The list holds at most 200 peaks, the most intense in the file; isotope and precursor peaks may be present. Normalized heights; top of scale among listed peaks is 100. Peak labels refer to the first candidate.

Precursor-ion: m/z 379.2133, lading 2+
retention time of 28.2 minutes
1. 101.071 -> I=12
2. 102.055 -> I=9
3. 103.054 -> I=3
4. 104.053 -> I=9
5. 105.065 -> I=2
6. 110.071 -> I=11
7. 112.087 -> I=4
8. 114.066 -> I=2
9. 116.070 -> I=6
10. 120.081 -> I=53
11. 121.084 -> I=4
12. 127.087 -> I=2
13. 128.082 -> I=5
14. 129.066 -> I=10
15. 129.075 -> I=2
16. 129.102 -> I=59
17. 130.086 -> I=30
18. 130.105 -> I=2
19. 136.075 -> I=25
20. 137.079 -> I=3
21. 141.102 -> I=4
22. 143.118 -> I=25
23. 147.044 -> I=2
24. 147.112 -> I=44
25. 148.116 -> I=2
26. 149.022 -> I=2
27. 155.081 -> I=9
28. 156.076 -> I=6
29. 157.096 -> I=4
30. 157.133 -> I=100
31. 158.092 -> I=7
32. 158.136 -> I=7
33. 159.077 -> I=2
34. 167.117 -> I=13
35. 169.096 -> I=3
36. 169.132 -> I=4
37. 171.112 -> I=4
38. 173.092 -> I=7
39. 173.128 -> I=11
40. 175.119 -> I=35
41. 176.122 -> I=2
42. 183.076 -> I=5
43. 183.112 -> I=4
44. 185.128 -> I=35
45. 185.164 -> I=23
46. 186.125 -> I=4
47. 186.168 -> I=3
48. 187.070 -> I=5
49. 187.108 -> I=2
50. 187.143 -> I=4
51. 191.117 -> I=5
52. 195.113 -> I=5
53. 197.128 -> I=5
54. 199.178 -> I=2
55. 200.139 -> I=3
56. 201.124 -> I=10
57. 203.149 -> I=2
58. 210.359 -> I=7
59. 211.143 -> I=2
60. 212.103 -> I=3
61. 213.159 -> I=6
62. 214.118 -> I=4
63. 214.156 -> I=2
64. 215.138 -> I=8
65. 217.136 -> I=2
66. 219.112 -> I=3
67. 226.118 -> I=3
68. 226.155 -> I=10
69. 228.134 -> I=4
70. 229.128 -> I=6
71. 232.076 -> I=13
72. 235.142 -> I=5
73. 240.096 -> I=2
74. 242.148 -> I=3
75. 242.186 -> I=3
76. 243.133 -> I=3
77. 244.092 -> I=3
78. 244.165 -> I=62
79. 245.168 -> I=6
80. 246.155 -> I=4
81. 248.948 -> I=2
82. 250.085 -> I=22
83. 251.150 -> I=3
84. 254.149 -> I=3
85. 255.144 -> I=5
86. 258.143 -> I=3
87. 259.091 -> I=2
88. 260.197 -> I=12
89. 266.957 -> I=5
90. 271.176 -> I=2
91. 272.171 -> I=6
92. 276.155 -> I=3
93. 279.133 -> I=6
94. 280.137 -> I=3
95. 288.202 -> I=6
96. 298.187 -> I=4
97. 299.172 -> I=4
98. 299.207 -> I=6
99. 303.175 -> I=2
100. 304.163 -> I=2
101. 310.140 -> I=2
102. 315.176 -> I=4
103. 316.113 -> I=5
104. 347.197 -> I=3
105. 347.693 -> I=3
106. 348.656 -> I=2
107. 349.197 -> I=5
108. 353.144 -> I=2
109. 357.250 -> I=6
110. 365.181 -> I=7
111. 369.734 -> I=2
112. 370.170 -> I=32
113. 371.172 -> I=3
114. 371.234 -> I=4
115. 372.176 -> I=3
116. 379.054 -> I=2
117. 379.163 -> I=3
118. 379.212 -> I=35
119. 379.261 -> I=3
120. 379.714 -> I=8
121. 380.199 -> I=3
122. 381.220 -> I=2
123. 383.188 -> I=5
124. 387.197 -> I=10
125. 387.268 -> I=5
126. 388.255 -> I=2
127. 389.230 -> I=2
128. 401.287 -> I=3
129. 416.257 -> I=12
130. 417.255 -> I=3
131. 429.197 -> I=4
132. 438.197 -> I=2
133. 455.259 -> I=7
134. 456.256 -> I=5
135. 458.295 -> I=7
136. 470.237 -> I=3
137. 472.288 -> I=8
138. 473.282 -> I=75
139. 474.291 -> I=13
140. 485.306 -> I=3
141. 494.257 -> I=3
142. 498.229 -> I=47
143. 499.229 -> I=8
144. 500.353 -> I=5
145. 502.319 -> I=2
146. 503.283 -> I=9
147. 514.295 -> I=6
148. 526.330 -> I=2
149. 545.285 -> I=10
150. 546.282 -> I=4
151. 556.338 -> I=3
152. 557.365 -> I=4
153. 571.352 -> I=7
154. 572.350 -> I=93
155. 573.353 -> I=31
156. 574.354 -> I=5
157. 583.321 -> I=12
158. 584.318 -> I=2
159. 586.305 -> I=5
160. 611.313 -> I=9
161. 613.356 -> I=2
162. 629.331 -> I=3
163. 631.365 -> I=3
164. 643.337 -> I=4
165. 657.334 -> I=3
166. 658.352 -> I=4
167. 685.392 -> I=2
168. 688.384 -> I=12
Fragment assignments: y1 = 147.112 | y2 = 260.197 | y3 = 388.255 | b4 = 370.170 | b5 = 498.229 | b6 = 611.313 | y1-H2O = 129.102 | y1-NH3 = 130.086 | y2-H2O = 242.186 | b4-NH3 = 353.144 | a1 = 101.071 | a2 = 158.092 | a3 = 255.144 | a5 = 470.237 | a6 = 583.321 | precursor++ = 379.212 | y1-H2O 13C = 130.105 | y1 13C = 148.116 | b4 13C = 371.172 | precursor++ 13C = 379.714 | b5 13C = 499.229
Assignment: QGPSQLK
Probability correct: 75%
Lower-ranked matches: SQPGQLK - 10%

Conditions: This one is from Mus musculus. Recorded for this sample: material: primary hepatocytes; genotype: overexpression of human CHCHD2 (adenovirus); extract: co-immunoprecipitation eluate. Digestion: trypsin. MS instrument: Q Exactive HF.